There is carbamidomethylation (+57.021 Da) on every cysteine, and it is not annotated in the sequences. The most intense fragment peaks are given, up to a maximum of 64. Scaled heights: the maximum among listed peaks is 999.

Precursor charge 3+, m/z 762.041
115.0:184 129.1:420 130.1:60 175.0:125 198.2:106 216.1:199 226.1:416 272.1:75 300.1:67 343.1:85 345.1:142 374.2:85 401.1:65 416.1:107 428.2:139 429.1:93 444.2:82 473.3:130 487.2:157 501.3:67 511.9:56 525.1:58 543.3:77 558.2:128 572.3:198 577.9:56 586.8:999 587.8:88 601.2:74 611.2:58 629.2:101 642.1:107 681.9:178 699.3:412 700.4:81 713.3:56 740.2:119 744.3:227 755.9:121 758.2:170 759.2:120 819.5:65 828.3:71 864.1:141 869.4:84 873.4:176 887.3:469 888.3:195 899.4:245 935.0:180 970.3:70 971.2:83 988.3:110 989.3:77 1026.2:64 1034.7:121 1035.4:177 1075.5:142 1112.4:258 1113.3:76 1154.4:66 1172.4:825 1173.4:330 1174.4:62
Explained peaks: 175.0 (y1+), 216.1 (b2+), 345.1 (b3+), 374.2 (y3+), 416.1 (b4+), 444.2 (b9++), 473.3 (y4+), 487.2 (b5+), 558.2 (b6+), 572.3 (y5+), 577.9 (y11-H2O++), 586.8 (y11++), 601.2 (a7+), 611.2 (b7-H2O+), 629.2 (b7+), 699.3 (y13++), 740.2 (b8-H2O+), 744.3 (y7+), 758.2 (b8+), 819.5 (y15-H2O++), 828.3 (y15++), 864.1 (y16++), 869.4 (b9-H2O+), 873.4 (y8+), 887.3 (b9+), 888.3 (b9+ isotope), 899.4 (y17++), 935.0 (y18++), 988.3 (y9+), 989.3 (y9+ isotope), 1035.4 (y20++), 1075.5 (y10+), 1112.4 (b11+), 1113.3 (b11+ isotope), 1154.4 (y11-H2O+), 1172.4 (y11+), 1173.4 (y11+ isotope)
Plausible peptides: {"SKEAAAAEEPQPSDEGDVVAKR": 0.99}
Elemental formula: C94H154N28O38
Bonds covered: 17 of 21
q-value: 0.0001
Protein match: LD15904p (pzg, Q9VP57)
Residues: 710-731
Species: Drosophila melanogaster
Order not fixed by the main ion series: S1-K2, P10-Q11, G16-D17, A20-K21

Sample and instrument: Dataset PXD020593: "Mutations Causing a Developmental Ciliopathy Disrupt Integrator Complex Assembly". Species in the dataset: Drosophila melanogaster and Homo sapiens. Conditions of this sample: strain: S2. The digest was prepared with trypsin. Spectra from Orbitrap Fusion. MS2 resolution: low (0.5 m/z tolerance).